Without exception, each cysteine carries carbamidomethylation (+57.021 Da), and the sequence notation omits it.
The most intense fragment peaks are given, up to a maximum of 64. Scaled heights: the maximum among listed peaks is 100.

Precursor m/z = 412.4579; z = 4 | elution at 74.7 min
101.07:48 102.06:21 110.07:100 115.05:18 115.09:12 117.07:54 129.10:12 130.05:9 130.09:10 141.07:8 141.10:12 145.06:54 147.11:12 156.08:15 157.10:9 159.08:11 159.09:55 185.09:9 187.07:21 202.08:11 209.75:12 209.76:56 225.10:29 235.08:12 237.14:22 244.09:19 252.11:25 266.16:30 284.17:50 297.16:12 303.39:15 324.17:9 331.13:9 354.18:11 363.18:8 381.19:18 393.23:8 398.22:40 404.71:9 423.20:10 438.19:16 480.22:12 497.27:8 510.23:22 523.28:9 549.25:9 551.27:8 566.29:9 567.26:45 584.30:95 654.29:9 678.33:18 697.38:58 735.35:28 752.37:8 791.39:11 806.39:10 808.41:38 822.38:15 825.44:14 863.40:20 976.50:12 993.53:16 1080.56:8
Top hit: SGGEVHSPAQLWNHK (confidence 0.99)
PTMs: none
Calculated mass: 1645.7961 Da
Mass error: +3.9 ppm
Explained intensity: 77%
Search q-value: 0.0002
Protein's organism: Drosophila melanogaster
Termini: one end was not made by the enzyme
Interpreted peaks:
mz,ion
101.07,imm. Q
102.06,imm. E
110.07,imm. H
115.05,internal-GG
117.07,a2
129.10,y1-H2O
130.09,y1-NH3
145.06,b2
147.11,y1
157.10,internal-SP-CO
159.08,internal-GE-CO
159.09,imm. W
185.09,internal-SP
187.07,internal-GE
202.08,b3
225.10,internal-HS
237.14,internal-VH
244.09,internal-GGE
252.11,internal-NH
266.16,y2-H2O
284.17,y2
297.16,internal-PAQ
324.17,internal-VHS
331.13,b4
381.19,y3-NH3
398.22,y3
404.71,y6-NH3²⁺
423.20,internal-GEVH
438.19,internal-WNH
497.27,y8²⁺
551.27,internal-LWNH
566.29,y4-H2O
567.26,b6
584.30,y4
654.29,b7
697.38,y5
808.41,y6-NH3
822.38,b9
825.44,y6
976.50,y8-NH3
993.53,y8
1080.56,y9

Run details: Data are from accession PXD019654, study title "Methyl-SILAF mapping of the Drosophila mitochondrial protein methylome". This sample is of Drosophila melanogaster origin. The digesting enzyme was trypsin. MS/MS fragmentation: HCD.